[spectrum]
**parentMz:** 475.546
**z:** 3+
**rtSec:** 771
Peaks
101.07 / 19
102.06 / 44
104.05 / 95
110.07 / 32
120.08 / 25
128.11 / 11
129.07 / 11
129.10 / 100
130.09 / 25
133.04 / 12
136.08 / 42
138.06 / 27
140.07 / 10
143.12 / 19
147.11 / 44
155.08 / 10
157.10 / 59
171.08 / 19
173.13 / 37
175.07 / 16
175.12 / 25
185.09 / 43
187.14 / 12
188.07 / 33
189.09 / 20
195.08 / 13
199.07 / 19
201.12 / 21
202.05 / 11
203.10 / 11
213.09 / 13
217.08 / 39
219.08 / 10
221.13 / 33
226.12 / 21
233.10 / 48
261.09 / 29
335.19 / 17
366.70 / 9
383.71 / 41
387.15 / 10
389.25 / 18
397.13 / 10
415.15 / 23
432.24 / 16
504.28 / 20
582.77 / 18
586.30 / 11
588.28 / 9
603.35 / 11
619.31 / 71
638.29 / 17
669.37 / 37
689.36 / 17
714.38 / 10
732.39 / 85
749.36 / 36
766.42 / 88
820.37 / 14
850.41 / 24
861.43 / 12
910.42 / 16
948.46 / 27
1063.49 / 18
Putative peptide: METDSELDDNKK
Estimated probability: 99%
Close rivals: -
Mods: none | Explained intensity: 40% | Bond coverage: 9 of 11 | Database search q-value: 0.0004 | Protein match: Stress-induced-phosphoprotein 1 (LOC116296946, A0A6P8I070) | Position in protein: 222-233
Matched peaks: {"102.06": "imm E", "104.05": "imm M", "129.10": "y1-H2O", "130.09": "y1-NH3", "147.11": "y1", "233.10": "a2", "261.09": "b2", "366.70": "y6++", "389.25": "y3", "504.28": "y4", "582.77": "y10++", "619.31": "y5", "638.29": "y11-H2O++", "714.38": "y6-H2O", "732.39": "y6", "861.43": "y7", "948.46": "y8", "1063.49": "y9"}

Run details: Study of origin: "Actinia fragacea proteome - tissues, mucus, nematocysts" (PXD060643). Sample origin: Actinia fragacea. Recorded for this sample: extract: SDT buffer protein extract, trypsin digest. The protease used was trypsin. Fragment spectra were generated by HCD and measured on Q Exactive HF.